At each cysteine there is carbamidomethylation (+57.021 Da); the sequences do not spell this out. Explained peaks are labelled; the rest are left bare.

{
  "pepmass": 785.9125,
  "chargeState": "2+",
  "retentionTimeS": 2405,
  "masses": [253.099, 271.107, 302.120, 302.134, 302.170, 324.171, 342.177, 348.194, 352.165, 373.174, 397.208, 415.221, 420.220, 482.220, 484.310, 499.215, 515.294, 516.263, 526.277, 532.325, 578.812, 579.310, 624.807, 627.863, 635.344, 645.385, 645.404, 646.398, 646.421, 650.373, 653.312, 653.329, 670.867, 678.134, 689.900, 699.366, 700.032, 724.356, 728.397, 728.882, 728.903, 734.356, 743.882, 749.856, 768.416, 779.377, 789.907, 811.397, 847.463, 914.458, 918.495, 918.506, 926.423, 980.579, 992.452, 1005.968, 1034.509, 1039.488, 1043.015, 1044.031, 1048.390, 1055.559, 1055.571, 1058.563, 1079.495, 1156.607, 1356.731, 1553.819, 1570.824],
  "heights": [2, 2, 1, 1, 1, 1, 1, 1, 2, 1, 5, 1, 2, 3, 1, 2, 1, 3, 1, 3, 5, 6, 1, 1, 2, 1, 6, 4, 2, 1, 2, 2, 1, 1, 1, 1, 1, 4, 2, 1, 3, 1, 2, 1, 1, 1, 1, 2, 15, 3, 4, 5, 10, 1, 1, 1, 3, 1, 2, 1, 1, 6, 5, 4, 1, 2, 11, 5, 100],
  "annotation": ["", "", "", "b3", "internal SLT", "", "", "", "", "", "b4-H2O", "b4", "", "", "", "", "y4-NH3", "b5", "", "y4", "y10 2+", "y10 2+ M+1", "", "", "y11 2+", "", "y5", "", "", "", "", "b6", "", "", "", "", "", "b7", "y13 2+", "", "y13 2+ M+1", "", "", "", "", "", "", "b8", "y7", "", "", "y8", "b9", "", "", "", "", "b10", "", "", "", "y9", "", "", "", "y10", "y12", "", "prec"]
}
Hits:
- DVSLTHASDLPFLR	almost certain
Mods: none
Calculated monoisotopic mass: 1569.8151 Da
Matched intensity: 71%
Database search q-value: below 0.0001
Protein match: Cell division ATP-binding protein FtsE (ftsE, A0A0H3CBQ9)
Location: 78-91
Species: Caulobacter vibrioides
Observed mass: 1569.810 Da
Order not shown by the fragments: P11-R14

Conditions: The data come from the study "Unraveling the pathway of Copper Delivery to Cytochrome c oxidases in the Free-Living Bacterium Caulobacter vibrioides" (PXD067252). The sample is from Caulobacter vibrioides NA1000. Conditions of this sample: strain: NA1000; material: whole cells. The enzyme used for digestion was trypsin. The peptides were measured on timsTOF Pro.